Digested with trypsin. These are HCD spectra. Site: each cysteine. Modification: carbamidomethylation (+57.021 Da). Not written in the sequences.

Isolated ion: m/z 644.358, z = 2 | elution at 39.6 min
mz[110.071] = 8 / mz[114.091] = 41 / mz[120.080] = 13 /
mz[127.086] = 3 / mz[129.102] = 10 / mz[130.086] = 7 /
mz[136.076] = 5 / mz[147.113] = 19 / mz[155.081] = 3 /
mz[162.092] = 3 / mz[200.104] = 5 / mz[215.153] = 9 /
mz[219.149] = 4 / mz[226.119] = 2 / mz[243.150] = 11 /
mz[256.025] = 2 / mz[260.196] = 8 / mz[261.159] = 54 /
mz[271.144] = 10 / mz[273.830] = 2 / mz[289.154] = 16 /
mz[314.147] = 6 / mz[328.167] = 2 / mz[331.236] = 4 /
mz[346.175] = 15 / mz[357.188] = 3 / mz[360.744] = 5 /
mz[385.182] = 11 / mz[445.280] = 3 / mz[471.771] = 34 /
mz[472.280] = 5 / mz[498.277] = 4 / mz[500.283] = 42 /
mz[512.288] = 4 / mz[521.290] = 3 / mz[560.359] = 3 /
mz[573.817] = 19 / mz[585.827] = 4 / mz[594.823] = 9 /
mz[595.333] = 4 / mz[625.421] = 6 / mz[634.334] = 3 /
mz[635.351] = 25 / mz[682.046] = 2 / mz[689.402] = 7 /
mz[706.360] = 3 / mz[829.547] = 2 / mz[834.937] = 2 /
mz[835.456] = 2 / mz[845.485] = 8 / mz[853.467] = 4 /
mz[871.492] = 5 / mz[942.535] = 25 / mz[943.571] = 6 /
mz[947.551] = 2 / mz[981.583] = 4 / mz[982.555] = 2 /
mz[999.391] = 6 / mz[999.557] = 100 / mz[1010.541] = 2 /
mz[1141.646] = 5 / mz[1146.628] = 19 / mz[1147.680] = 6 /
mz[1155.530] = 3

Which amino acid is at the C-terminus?
Lysine, K.

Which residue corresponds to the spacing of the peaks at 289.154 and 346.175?
The distance between the peaks is 57.021, which fits the residue mass of glycine (G), 57.021.

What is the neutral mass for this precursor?
M = (m/z − 1.00728) × 2 = 1286.701 Da.

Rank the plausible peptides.
[Acetyl]-VFGPGVERSGLK, very strong

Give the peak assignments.
y1 +K = 147.11 | y2 +L = 260.20 | y8 = 845.49 | y9 +P = 942.54 | y9²⁺ = 471.77 | y10 +G = 999.56 | y10²⁺ = 500.28 | y11 +F = 1146.63 | y11²⁺ = 573.82 | b2 +[Acetyl]-VF = 289.15 | b3 +G = 346.18 | y1-H2O = 129.10 | y1-NH3 = 130.09 | b2-H2O = 271.14 | b3-H2O = 328.17 | a1 = 114.09 | a2 = 261.16 | parent-H2O²⁺ = 635.35 | int(GP-CO) = 127.09 | int(GP) = 155.08 | imm(F) = 120.08

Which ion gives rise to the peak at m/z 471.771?
m/z 471.771 represents y9²⁺, namely the last 9 residues (PGVERSGLK), charge 2+.

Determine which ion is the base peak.
You are looking at y10 at m/z 999.557, which corresponds to the last 10 residues (GPGVERSGLK), charge 1+.